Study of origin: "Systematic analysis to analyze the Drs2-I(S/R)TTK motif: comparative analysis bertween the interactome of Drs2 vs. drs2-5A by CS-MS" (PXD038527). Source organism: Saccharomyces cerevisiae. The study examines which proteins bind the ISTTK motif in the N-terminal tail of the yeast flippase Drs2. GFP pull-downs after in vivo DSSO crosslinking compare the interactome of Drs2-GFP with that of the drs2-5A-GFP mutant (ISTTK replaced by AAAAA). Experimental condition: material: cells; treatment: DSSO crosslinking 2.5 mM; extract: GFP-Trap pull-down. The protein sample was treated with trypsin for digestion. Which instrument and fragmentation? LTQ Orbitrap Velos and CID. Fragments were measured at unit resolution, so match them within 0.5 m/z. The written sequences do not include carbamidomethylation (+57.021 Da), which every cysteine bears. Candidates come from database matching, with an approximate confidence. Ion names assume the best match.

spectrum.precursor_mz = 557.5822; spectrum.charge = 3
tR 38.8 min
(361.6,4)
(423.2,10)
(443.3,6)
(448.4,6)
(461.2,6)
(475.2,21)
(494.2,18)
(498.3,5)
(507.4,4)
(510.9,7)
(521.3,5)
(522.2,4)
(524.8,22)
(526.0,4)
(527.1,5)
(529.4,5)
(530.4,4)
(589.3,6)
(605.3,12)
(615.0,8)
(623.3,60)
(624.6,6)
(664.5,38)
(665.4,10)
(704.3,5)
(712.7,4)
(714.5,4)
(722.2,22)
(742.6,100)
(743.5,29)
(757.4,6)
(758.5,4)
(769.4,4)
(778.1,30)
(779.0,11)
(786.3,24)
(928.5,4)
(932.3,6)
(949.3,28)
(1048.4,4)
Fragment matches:
| m/z | ion |
|---|---|
| 423.2 | y3 |
| 494.2 | y4 |
| 623.3 | y5 |
| 361.6 | y6 2+ |
| 443.3 | y7 2+ |
| 507.4 | y8 2+ |
| 664.5 | y11 2+ |
| 786.3 | b7 |
| 949.3 | b8 |
| 475.2 | b8 2+ |
| 1048.4 | b9 |
| 524.8 | b9 2+ |
| 589.3 | b10 2+ |
| 605.3 | y5-H2O |
| 704.3 | y6-H2O |
| 932.3 | b8-NH3 |
| 722.2 | y6 or y12 2+ |
Candidates: {"LDDEANQYVEATM[Oxidation]R": 0.99}
Chemical formula: C68H107N19O28S
Matched intensity: 52%
Bonds covered: 7 of 13
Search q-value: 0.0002
Source protein: Phospholipid-transporting ATPase DRS2 (DRS2, P39524)
Residues: 731-744